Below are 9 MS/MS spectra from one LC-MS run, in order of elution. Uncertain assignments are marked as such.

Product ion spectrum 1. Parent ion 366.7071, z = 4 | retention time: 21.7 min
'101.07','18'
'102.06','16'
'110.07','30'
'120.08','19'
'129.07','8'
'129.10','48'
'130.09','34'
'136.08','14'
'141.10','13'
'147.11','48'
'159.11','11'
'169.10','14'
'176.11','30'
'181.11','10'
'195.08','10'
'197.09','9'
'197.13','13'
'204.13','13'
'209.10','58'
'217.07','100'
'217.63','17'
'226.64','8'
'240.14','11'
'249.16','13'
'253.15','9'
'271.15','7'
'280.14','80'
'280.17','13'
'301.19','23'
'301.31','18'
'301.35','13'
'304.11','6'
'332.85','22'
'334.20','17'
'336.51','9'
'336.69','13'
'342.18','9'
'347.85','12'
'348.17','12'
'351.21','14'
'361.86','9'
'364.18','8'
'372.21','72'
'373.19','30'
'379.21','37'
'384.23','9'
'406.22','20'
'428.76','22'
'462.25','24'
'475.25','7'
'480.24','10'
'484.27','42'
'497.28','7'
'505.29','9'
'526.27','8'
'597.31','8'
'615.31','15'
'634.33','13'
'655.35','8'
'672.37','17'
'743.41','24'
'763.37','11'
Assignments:
147.11,y1
204.13,y2
301.19,y3
672.37,y6
336.69,y6²⁺
743.41,y7
372.21,y7²⁺
428.76,y8²⁺
209.10,b2
280.14,b3
379.21,b4
129.10,y1-H2O
130.09,y1-NH3
384.23,y4-H2O
655.35,y6-NH3
484.27,y9-NH3²⁺
462.25,b5-H2O
181.11,a2
101.07,imm Q
110.07,imm H
Best match: AHAVTQLANRTPGK (confident)
PTMs: none; Organism: Mus musculus

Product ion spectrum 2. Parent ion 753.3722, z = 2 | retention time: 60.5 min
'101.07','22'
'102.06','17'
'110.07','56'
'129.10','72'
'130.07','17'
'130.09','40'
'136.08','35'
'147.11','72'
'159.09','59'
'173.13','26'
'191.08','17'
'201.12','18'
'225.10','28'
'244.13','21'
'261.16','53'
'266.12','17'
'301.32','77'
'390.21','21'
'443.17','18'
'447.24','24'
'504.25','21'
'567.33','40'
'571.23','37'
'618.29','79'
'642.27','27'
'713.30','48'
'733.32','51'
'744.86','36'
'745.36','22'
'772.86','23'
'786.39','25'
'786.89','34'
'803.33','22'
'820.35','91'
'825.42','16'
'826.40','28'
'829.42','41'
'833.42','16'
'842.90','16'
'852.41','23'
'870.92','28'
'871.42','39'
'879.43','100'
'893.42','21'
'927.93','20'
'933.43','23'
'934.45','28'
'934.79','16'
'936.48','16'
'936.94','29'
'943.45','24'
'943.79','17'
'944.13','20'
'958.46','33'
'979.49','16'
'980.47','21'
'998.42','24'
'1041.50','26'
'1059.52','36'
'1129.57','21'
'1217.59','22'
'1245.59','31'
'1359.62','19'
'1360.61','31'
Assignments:
147.11,y1
261.16,y2
447.24,y3
567.33,b5
829.42,b7
958.46,b8
1059.52,b9
1245.59,b10
1359.62,b11
129.10,y1-H2O
130.09,y1-NH3
244.13,y2-NH3
1041.50,b9-H2O
1217.59,a10
744.86,prec-NH3²⁺
102.06,imm E
159.09,imm W
Best match: PRVVDFDETWNK (confident)
PTMs: none; Organism: Mus musculus

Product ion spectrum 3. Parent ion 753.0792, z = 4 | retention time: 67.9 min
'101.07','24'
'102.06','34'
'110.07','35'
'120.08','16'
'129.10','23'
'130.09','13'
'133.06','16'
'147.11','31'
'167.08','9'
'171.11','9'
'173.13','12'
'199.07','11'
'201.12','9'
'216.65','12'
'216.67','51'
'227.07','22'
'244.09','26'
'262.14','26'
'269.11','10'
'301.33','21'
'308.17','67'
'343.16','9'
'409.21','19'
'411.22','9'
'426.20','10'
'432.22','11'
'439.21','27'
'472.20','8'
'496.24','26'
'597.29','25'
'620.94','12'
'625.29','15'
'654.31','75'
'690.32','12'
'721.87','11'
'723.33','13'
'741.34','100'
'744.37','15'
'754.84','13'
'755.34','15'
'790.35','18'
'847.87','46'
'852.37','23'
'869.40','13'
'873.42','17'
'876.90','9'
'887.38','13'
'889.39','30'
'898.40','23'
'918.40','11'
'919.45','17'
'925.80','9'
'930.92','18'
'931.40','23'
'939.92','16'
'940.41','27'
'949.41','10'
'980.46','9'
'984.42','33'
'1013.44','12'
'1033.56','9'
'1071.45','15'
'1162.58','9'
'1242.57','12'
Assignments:
147.11,y1
262.14,y2
409.21,y3
496.24,y4
597.29,y5
654.31,y6
741.34,y7
869.40,y8
984.42,y9
171.11,b2
308.17,b3
439.21,b4
625.29,b5
887.38,b7
1242.57,b10
690.32,b11²⁺
754.84,b12²⁺
790.35,b13²⁺
847.87,b14²⁺
898.40,b15²⁺
1013.44,b17²⁺
129.10,y1-H2O
130.09,y1-NH3
723.33,y7-H2O
852.37,y8-NH3
426.20,y8-H2O²⁺
889.39,b15-H2O²⁺
939.92,b16-H2O²⁺
940.41,b16-NH3²⁺
411.22,a4
244.09,internal DQ
269.11,internal HM
101.07,imm Q
102.06,imm E
110.07,imm H
120.08,imm F
755.34,b12²⁺ isotope
Best match: VAHMWFDNQIHEADTTEDQSGTSFDK (confident)
PTMs: none; Organism: Mus musculus

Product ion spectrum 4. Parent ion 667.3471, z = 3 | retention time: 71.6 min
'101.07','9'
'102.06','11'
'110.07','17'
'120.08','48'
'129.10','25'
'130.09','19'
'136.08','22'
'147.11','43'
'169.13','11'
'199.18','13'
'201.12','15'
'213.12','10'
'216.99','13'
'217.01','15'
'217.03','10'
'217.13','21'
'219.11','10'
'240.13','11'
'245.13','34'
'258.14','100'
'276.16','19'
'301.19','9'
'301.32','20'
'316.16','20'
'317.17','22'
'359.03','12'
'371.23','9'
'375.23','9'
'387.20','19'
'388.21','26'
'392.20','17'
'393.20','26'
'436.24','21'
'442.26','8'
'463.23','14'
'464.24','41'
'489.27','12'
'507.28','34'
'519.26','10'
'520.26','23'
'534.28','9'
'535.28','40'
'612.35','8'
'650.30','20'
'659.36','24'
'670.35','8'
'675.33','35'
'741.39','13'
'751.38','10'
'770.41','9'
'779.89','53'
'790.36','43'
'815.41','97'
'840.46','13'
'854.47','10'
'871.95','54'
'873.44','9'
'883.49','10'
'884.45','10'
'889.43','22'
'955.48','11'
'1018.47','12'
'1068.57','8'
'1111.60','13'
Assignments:
147.11,y1
276.16,y2
375.23,y3
489.27,y4
675.33,y6
790.36,y7
889.43,y8
1018.47,y9
751.38,y13²⁺
779.89,y14²⁺
815.41,y15²⁺
871.95,y16²⁺
258.14,b3
371.23,b4
442.26,b5
770.41,b8
883.49,b9
1111.60,b11
129.10,y1-H2O
130.09,y1-NH3
240.13,b3-H2O
102.06,imm E
Best match: SGLLAGDRLVEVN[+0.9840]GENVEK (confident)
PTMs: deamidation on N13

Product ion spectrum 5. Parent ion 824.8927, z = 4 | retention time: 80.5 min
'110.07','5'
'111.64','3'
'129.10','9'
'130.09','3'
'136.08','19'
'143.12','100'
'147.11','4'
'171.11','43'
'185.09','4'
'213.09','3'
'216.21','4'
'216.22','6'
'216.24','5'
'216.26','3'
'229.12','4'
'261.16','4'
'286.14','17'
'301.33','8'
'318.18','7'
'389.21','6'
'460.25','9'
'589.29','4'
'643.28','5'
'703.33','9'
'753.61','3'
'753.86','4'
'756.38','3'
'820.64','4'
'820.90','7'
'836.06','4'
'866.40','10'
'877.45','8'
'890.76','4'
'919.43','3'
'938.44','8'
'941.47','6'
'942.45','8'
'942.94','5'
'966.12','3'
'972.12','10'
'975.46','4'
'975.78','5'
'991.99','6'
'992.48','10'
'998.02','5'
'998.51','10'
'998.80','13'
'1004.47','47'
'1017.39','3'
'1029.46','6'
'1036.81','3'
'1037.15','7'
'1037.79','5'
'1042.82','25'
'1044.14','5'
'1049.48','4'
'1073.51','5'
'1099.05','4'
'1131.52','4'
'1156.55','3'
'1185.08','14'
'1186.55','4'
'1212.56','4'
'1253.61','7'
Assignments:
147.11,y1
261.16,y2
318.18,y3
389.21,y4
460.25,y5
589.29,y6
703.33,y7
866.40,y8
1029.46,y9
756.38,y13²⁺
820.90,y14²⁺
877.45,y15²⁺
941.47,y16²⁺
998.02,y17²⁺
1099.05,y19²⁺
1156.55,y20²⁺
1185.08,y21²⁺
1253.61,y22²⁺
836.06,y22³⁺
919.43,y24³⁺
938.44,y25³⁺
972.12,y26³⁺
1004.47,y27³⁺
753.61,y27⁴⁺
1042.82,y28³⁺
171.11,b2
286.14,b3
129.10,y1-H2O
130.09,y1-NH3
143.12,a2
820.64,prec-NH3⁴⁺
185.09,internal DP-CO
213.09,internal DP
229.12,internal ID
643.28,internal PTGSYH
110.07,imm H
136.08,imm Y
753.86,y27⁴⁺ isotope
998.51,y17²⁺ isotope
Best match: GIDPTGSYHGDSDLQLERINVYYNEAAGNK (confident)
PTMs: none; Organism: Mus musculus

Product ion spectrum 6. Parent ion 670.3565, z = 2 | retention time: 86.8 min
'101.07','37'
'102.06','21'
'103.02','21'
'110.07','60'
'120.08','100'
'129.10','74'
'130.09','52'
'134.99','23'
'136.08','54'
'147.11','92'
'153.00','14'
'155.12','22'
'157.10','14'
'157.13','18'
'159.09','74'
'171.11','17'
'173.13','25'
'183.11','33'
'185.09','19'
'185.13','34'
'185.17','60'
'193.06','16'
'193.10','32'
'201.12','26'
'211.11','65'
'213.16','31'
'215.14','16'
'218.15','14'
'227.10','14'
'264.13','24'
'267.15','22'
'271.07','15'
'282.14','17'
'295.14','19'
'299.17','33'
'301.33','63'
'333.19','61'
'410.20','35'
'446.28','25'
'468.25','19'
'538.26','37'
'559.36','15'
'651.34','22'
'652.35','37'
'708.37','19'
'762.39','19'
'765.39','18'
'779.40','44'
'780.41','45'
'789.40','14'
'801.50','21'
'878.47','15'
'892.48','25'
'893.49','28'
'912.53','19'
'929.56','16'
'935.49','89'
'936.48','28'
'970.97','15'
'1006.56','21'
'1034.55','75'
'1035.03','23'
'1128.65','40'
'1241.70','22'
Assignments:
193.06,y2
708.37,b7
765.39,b8
878.47,b9
935.49,b10
468.25,b10²⁺
102.06,imm E
110.07,imm H
Best match: VSHALAEGLGVIAC (probable)
PTMs: none; Organism: Mus musculus

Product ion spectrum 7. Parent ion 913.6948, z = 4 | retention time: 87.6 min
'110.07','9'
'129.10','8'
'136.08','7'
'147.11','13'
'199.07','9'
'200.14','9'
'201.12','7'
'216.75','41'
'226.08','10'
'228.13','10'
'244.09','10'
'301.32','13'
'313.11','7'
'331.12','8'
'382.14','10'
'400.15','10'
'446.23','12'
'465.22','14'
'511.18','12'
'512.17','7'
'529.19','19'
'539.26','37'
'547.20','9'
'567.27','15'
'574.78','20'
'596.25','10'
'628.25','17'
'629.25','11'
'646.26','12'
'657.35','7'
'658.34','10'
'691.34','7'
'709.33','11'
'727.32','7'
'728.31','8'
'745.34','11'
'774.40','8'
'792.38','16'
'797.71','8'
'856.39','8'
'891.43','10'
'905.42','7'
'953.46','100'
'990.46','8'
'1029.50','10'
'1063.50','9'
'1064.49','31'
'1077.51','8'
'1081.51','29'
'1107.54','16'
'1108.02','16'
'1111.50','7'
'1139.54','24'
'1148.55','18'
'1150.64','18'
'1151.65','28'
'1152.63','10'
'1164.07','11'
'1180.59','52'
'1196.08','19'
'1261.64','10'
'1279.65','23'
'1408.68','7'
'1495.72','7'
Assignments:
147.11,y1
691.34,y6
1139.54,y19²⁺
1196.08,y20²⁺
797.71,y20³⁺
228.13,b2
567.27,b5
792.38,b7
446.23,b8²⁺
1077.51,b10
539.26,b10²⁺
1148.55,b11
574.78,b11²⁺
1261.64,b12
129.10,y1-H2O
1164.07,y20-CH4SO²⁺
200.14,a2
110.07,imm H
136.08,imm Y
Best match: NLMHAPQVADAILGNQM[+15.9949]FTHYDRAHIAQLCEK (likely); alternatively NLMHAPQVADAILGNQMFTH[+15.9949]YDRAHIAQLCEK (unlikely); alternatively NLMHAPQVADAILGNQMFTHYDRAH[+15.9949]IAQLCEK (unlikely)
The doubt is over which residue is modified.

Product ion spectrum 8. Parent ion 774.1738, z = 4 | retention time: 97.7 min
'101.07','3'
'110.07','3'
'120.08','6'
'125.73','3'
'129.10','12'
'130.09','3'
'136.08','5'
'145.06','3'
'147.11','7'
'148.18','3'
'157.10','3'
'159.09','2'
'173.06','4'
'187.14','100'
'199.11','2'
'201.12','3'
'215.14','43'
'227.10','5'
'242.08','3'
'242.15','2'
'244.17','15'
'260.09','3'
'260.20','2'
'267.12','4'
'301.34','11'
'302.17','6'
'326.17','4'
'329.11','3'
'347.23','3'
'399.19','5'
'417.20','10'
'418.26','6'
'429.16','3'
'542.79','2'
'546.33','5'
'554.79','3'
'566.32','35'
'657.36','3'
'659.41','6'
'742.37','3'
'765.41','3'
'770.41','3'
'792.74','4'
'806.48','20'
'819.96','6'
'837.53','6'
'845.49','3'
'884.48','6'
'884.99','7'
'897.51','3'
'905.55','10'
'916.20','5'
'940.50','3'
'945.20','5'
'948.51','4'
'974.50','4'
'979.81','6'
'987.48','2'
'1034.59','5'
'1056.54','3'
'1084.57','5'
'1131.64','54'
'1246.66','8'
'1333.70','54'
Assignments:
147.11,y1
244.17,y2
657.36,y6
819.96,y15²⁺
884.48,y16²⁺
948.51,y17²⁺
916.20,y26³⁺
945.20,y27³⁺
173.06,b2
260.09,b3
1084.57,b12
542.79,b12²⁺
129.10,y1-H2O
130.09,y1-NH3
242.08,b3-H2O
329.11,b4-H2O
145.06,a2
101.07,imm Q
884.99,y16²⁺ isotope
Best match: DGSSGGVIRLAAIQESGVERQVLLGDQIPK picked at isotope +1 (probable)
PTMs: none; Organism: Mus musculus

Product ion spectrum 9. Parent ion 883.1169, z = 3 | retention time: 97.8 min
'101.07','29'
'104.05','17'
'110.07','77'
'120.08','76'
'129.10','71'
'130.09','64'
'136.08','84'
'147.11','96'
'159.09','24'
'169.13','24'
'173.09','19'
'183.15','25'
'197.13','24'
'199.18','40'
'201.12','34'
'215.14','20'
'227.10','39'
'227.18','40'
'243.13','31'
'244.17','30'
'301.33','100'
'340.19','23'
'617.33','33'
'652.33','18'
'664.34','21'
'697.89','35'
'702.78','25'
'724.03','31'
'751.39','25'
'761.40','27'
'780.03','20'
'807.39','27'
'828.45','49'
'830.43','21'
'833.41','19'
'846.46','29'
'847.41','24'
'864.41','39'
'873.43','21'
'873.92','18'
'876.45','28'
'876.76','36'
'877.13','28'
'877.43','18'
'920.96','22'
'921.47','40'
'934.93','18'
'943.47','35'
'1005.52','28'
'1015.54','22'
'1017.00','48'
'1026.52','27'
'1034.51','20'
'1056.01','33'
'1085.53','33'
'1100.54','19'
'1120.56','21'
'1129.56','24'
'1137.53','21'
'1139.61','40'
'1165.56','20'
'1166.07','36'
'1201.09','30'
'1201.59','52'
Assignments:
147.11,y1
697.89,y12²⁺
943.47,y17²⁺
1017.00,y18²⁺
1085.53,y19²⁺
807.39,y21³⁺
227.18,b2
761.40,b6
1137.53,b10
1165.56,b20²⁺
1201.09,b21²⁺
129.10,y1-H2O
130.09,y1-NH3
1120.56,y20-NH3²⁺
1201.59,y21-H2O²⁺
199.18,a2
110.07,imm H
120.08,imm F
136.08,imm Y
Best match: IIYSHFTCATDTENIRFVFAAVK picked at isotope +1 (probable)
PTMs: none

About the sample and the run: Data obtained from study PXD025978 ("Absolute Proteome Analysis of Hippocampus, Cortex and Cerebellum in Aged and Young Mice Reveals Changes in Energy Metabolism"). Sample: Mus musculus. Recorded for this sample: strain: C57BL/10J; extract: SDS lysate, MED FASP LysC and trypsin digest. Proteins were digested with trypsin. Acquisition details: instrument Q Exactive HF, fragmentation HCD.